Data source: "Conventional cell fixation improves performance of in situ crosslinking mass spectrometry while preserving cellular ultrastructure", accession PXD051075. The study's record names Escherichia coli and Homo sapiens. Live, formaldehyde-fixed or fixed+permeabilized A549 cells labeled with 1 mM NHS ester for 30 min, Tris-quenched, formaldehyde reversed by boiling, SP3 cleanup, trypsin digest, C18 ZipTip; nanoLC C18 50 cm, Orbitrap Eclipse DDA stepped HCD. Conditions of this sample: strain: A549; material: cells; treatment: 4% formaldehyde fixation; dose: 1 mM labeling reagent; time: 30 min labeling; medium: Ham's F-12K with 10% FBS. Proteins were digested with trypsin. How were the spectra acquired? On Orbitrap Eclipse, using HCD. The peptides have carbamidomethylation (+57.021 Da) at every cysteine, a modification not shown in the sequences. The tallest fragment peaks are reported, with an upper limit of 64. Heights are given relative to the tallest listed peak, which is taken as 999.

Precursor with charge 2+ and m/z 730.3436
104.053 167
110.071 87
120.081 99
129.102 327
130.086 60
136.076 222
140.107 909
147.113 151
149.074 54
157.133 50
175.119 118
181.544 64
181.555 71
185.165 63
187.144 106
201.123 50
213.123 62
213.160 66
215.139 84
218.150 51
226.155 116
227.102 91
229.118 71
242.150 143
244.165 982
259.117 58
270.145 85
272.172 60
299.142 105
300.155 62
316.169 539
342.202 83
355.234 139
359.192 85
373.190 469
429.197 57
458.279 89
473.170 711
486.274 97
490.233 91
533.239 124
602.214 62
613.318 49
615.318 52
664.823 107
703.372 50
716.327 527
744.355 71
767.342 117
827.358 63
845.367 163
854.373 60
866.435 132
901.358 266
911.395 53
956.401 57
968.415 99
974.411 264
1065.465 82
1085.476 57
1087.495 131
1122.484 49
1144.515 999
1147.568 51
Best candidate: MK(prop)GLEEPEMDPK
Match confidence: 0.90
Explained intensity: 65%; Bonds covered: 10 of 11; Organism: Homo sapiens; Neutral mass: 1458.673 Da
Peak identities:
ion	m/z
y(1)	147.113
y(2)	244.165
y(3)	359.192
y(4)	490.233
y(6)	716.327
y(7)	845.367
y(8)	974.411
y(9)	1087.495
y(10)	1144.515
y(11)++	664.823
b(2)	316.169
b(3)	373.190
b(4)	486.274
b(5)	615.318
b(6)	744.355
y(1)-H2O	129.102
y(1)-NH3	130.086
y(2)-H2O	226.155
y(7)-H2O	827.358
y(8)-H2O	956.401
b(2)-NH3	299.142
a(4)	458.279
internal EP	227.102
internal K(prop)G	242.150
internal GLE	300.155
internal K(prop)GL	355.234
internal GLEE	429.197
internal PEMD	473.170
imm M	104.053